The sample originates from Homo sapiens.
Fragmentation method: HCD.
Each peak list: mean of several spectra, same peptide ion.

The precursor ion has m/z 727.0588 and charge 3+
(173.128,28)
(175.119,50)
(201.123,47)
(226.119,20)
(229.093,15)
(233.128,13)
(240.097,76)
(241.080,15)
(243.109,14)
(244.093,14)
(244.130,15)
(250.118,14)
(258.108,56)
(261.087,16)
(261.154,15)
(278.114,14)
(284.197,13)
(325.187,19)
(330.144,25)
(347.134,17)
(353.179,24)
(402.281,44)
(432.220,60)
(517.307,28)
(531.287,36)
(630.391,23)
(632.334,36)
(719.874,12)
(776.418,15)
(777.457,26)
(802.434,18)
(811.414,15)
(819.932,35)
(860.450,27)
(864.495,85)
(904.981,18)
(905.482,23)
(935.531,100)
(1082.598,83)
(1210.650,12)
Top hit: QEIRTLNNQFASFIDKVR
How sure: 0.99
Could also be: n/a
Intensity explained: 62%; Species: Homo sapiens; Order not shown by the fragments: Q1-E2, R4-T5, K16-V17
Interpreted peaks: 175.119 y1 | 402.281 y3 | 517.307 y4 | 630.391 y5 | 777.457 y6 | 864.495 y7 | 935.531 y8 | 1082.598 y9 | 1210.650 y10 | 719.874 y12^2 | 776.418 y13^2 | 904.981 y15^2 | 258.108 b2 | 240.097 b2-H2O | 241.080 b2-NH3 | 353.179 b3-H2O | 229.093 internal NN | 243.109 internal NQ | 244.130 internal DK | 261.154 internal FI | 905.482 y15^2 iso1